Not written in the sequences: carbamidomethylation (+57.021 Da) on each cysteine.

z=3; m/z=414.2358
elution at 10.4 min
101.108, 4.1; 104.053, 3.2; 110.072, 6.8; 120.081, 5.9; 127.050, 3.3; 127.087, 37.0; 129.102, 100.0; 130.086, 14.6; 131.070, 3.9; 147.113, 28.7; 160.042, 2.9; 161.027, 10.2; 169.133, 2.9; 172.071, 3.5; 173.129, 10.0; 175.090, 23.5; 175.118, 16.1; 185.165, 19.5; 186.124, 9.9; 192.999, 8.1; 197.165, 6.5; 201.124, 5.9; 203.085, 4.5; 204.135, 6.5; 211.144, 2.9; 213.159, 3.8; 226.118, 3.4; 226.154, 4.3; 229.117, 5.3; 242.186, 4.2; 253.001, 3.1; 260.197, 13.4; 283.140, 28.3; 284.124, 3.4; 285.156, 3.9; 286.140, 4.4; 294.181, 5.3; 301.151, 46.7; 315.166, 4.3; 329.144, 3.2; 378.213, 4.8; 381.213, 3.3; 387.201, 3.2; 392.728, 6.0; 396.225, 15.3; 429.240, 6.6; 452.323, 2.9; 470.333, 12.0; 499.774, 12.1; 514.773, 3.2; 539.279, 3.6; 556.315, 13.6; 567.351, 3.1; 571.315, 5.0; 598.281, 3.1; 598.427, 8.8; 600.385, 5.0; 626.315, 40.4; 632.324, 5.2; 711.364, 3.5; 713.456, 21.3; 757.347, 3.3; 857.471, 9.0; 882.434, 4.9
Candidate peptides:
1. VLGNPKNEELK (0.99)
Modifications: none
Molecular formula: C54H93N15O18
Calculated mass: 1239.6823 Da
Precursor error: +2.6 ppm
Cleavages seen: 6 of 10
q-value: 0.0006
Protein: Myosin light chain 6B (Myl6b, Q8CI43)
Species: Mus musculus
Peak identities:
101.108, 4.1 imm(K); 104.053, 3.2 unknown; 110.072, 6.8 unknown; 120.081, 5.9 unknown; 127.050, 3.3 unknown; 127.087, 37.0 unknown; 129.102, 100.0 y1-H2O; 130.086, 14.6 y1-NH3; 131.070, 3.9 unknown; 147.113, 28.7 y1; 160.042, 2.9 unknown; 161.027, 10.2 unknown; 169.133, 2.9 unknown; 172.071, 3.5 unknown; 173.129, 10.0 unknown; 175.090, 23.5 unknown; 175.118, 16.1 unknown; 185.165, 19.5 a2; 186.124, 9.9 unknown; 192.999, 8.1 unknown; 197.165, 6.5 unknown; 201.124, 5.9 unknown; 203.085, 4.5 unknown; 204.135, 6.5 unknown; 211.144, 2.9 unknown; 213.159, 3.8 b2; 226.118, 3.4 unknown; 226.154, 4.3 unknown; 229.117, 5.3 unknown; 242.186, 4.2 a3; 253.001, 3.1 unknown; 260.197, 13.4 y2; 283.140, 28.3 unknown; 284.124, 3.4 unknown; 285.156, 3.9 unknown; 286.140, 4.4 unknown; 294.181, 5.3 unknown; 301.151, 46.7 unknown; 315.166, 4.3 unknown; 329.144, 3.2 unknown; 378.213, 4.8 unknown; 381.213, 3.3 y10+++; 387.201, 3.2 unknown; 392.728, 6.0 unknown; 396.225, 15.3 unknown; 429.240, 6.6 y7++; 452.323, 2.9 unknown; 470.333, 12.0 unknown; 499.774, 12.1 unknown; 514.773, 3.2 y9++; 539.279, 3.6 b10-NH3++; 556.315, 13.6 unknown; 567.351, 3.1 unknown; 571.315, 5.0 y10++; 598.281, 3.1 unknown; 598.427, 8.8 unknown; 600.385, 5.0 unknown; 626.315, 40.4 unknown; 632.324, 5.2 y5; 711.364, 3.5 unknown; 713.456, 21.3 unknown; 757.347, 3.3 unknown; 857.471, 9.0 y7; 882.434, 4.9 unknown

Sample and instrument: Sample: Mus musculus. Testis lysate in 1% Triton X-100; co-IP with anti-TSSK2 or mouse IgG on Protein G Dynabeads; on-bead digestion; nano-LC C18 40 min gradient; Q Exactive HF DDA top-10 HCD; Mascot/Proteome Discoverer search. Sample conditions: strain: C57BL/6; material: testis lysate; treatment: anti-TSSK2 immunoprecipitation; extract: co-immunoprecipitation on Protein G beads. Protein cleavage by trypsin. Mass spectrometer Q Exactive HF, fragmentation HCD.